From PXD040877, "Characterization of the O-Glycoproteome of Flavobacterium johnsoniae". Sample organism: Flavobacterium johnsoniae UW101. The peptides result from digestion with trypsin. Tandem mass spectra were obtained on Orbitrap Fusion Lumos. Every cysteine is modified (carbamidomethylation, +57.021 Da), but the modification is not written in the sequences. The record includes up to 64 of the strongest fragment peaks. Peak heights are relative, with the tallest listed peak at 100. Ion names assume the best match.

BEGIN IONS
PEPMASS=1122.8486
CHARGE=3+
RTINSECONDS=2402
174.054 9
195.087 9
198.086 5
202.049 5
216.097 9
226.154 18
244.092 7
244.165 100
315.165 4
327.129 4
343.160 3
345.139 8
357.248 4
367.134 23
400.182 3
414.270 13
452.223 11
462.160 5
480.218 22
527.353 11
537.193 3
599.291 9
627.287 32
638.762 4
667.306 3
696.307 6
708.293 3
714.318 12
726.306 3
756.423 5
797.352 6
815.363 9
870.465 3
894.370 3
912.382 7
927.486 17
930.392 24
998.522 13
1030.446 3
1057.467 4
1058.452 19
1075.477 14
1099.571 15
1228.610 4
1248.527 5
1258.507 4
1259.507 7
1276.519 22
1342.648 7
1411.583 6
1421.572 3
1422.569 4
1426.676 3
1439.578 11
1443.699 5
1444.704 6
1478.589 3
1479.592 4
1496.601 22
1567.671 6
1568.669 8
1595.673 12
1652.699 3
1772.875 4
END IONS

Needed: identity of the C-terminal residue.
The residue is lysine (K).

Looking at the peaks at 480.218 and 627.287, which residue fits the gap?
The step is 147.069; phenylalanine (F) has residue mass 147.068 and matches it.

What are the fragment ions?
* 244.165 = y2
* 357.248 = y3
* 414.270 = y4
* 527.353 = y5
* 756.423 = y7
* 870.465 = y8
* 927.486 = y9
* 998.522 = y10
* 1099.571 = y11
* 1228.610 = y12
* 1342.648 = y13
* 1443.699 = y14
* 195.087 = b2
* 367.134 = b4
* 480.218 = b5
* 627.287 = b6
* 714.318 = b7
* 815.363 = b8
* 930.392 = b9
* 1058.452 = b10
* 1276.519 = b11
* 638.762 = b11^2
* 1439.578 = b12
* 1496.601 = b13
* 1595.673 = b14
* 1652.699 = b15
* 226.154 = y2-H2O
* 1426.676 = y14-NH3
* 696.307 = b7-H2O
* 797.352 = b8-H2O
* 912.382 = b9-H2O
* 1258.507 = b11-H2O
* 1421.572 = b12-H2O
* 1478.589 = b13-H2O
* 1411.583 = b27-H2O^2
* 452.223 = a5
* 599.291 = a6
* 1248.527 = a11
* 1567.671 = a14
* 198.086 = TN-H2O internal
* 216.097 = TN internal
* 244.092 = DQ internal
* 315.165 = GVGT internal
* 327.129 = TDQ-H2O internal
* 343.160 = NDL internal
* 345.139 = TDQ internal
* 400.182 = NDLG internal
* 462.160 = DQW[Dioxidation] internal
* 1422.569 = b12-H2O M+1
* 1444.704 = y14 M+1
* 1479.592 = b13-H2O M+1
* 1568.669 = a14 M+1

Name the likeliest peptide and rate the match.
HGGDIFSTDQW[Dioxidation]YGVGTGLTNETAGNNDLGIPK (probable)